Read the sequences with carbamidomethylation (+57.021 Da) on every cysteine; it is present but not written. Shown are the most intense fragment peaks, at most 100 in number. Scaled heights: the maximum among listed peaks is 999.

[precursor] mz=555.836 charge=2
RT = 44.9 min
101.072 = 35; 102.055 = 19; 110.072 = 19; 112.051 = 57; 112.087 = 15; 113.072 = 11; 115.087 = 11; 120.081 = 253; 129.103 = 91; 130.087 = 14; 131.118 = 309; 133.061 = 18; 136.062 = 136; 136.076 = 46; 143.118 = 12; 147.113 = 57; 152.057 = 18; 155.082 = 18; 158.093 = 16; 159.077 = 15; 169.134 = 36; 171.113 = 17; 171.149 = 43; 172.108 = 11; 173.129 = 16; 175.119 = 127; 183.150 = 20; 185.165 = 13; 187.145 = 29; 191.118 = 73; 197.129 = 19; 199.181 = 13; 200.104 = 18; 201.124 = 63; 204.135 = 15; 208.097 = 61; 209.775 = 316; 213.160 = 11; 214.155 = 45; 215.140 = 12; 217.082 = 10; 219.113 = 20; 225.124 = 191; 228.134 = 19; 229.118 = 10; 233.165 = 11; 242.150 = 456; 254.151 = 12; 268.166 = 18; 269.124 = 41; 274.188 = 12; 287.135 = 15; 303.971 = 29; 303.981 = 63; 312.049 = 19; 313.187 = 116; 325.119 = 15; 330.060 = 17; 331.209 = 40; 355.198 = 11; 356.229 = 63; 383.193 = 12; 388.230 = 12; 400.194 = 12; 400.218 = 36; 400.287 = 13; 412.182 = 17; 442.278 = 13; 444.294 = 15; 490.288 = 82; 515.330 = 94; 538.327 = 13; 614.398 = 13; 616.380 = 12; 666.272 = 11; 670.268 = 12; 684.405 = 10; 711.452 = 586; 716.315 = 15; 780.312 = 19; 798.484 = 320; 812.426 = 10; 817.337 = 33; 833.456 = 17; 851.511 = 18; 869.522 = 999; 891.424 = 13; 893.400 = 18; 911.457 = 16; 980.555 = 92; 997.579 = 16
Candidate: LQASPVALGVR
ID confidence: 99%
PTMs: none
Explained intensity: 62%
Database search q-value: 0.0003
Taxon: Mus musculus
Observed mass: 1109.657 Da
Peaks accounted for: y1 = 175.12, y2 = 274.19, y3 = 331.21, y4 = 444.29, y5 = 515.33, y6 = 614.40, y7 = 711.45, y7^2 = 356.23, y8 = 798.48, y9 = 869.52, y10 = 997.58, b2 = 242.15, b3 = 313.19, b4 = 400.22, y1-NH3 = 158.09, y9-H2O = 851.51, y10-NH3 = 980.56, y10-H2O^2 = 490.29, b2-NH3 = 225.12, b4-NH3 = 383.19, a2 = 214.16, internal VA-CO = 143.12, internal AS = 159.08, internal PV-CO = 169.13, internal VA = 171.11, internal QA-CO = 172.11, internal PV = 197.13, internal QA = 200.10, internal PVA = 268.17, internal QAS-H2O = 269.12, internal QAS = 287.14, internal ASPV = 355.20, imm Q = 101.07, imm R-NH3 = 112.09

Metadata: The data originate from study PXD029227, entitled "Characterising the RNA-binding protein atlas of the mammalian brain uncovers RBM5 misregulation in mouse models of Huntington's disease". The sample was taken from Mus musculus. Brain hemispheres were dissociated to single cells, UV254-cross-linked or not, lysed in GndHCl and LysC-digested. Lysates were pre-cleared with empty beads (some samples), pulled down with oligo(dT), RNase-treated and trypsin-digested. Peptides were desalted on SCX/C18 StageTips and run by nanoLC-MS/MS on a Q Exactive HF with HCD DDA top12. Sample conditions: material: brain hemisphere dissociated cells; genotype: wild type (R6/2 littermate); treatment: UV cross-linked (254 nm); extract: oligo(dT) pull-down of RNA-bound peptides; method: Q Exactive HF, C18 nanoLC, DDA. The protein sample was treated with trypsin for digestion. Tandem mass spectra were obtained by HCD.